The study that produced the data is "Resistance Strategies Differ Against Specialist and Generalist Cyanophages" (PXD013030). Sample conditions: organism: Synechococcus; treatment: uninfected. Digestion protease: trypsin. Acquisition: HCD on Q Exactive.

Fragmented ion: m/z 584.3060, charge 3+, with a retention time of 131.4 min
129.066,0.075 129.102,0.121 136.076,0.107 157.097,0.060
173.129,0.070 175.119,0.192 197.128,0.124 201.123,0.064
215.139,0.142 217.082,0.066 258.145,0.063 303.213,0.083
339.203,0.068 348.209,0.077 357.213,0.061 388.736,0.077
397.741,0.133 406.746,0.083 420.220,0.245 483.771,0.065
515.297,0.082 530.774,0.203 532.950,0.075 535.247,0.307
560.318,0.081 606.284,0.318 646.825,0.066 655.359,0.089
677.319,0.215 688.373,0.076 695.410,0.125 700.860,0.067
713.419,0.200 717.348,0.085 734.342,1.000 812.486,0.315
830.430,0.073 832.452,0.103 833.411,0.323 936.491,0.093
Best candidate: [Acetyl]-M[Oxidation]KSVITTVVGAADSASR
Probability: 0.85
Other candidates: anything else (0.15)
Modified residues: acetylation on the N-terminus and oxidation on M1
Chemical formula: C72H127N21O27S
Precursor error: +1.8 ppm
Observed mass: 1749.896 Da
Fragment ions:
129.066  GA internal
129.102  VG-CO internal
157.097  VG internal
173.129  TV-CO internal
175.119  y1
197.128  IT-H2O internal
201.123  TV internal
215.139  IT internal
357.213  TVVG internal
420.220  y4
535.247  y5
606.284  y6
677.319  y7
700.860  b14-H2O++
734.342  y8
833.411  y9